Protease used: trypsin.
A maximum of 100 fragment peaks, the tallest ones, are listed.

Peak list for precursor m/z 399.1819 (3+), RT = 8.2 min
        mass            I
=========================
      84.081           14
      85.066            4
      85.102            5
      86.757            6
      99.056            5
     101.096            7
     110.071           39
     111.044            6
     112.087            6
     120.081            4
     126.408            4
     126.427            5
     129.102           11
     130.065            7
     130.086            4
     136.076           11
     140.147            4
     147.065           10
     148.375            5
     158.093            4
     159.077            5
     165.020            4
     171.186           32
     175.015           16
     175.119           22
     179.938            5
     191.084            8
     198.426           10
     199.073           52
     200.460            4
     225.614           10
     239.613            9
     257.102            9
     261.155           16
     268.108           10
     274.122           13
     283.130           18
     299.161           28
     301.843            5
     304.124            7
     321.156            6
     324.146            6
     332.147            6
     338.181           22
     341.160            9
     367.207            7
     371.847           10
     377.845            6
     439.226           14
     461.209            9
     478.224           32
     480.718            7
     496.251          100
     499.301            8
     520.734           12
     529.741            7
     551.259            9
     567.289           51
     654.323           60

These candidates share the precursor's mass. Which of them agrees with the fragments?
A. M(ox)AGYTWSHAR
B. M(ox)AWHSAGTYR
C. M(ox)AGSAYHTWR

B fits best.

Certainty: 0.99
Ions assigned: 496.251: y4; 654.323: y6; 567.289: y5; 110.071: imm. H; 338.181: y2; 175.119: y1; 439.226: y3; 136.076: imm. Y; 341.160: b3-CH4SO; 191.084: a2; 480.718: y8-NH3++; 321.156: y2-NH3; 324.146: int(WH); 112.087: imm. R-NH3; 159.077: int(SA); 158.093: y1-NH3